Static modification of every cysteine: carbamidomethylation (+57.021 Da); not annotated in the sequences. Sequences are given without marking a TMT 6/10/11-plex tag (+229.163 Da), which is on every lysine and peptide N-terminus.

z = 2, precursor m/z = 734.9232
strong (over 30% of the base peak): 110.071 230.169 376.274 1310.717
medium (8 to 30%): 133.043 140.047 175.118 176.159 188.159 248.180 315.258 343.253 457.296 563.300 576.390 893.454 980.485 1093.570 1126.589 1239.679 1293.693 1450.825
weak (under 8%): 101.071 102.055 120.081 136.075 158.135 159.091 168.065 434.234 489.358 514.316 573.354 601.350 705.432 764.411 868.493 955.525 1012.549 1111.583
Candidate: LNGSYESLK
Chance of being right: 0.99
Not ruled out: none found
Elemental formula: C60[13C]8H111N13[15N]2O20 | Bond coverage: 8 of 8 | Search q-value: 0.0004 | Protein match: Uncharacterized protein (NEMVEDRAFT_v1g243450, A7S7W7) | Residues: 160-168
Peak annotations:
cleaved tag 230.169
y1 376.274
b1 343.253
y8 1126.589
a1 315.258
y3 576.390
b6 893.454
b7 980.485
b2 457.296
b8 1093.570
imm Y 136.075
y7 1012.549
y2 489.358
y4 705.432
b4 601.350
imm E 102.055
y5 868.493
y6 955.525
b5 764.411
b3 514.316
a4 573.354

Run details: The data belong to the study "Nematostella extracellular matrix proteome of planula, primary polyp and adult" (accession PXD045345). The analysed material came from Nematostella vectensis. Enzymatic digestion was performed using trypsin. The data come from Q Exactive.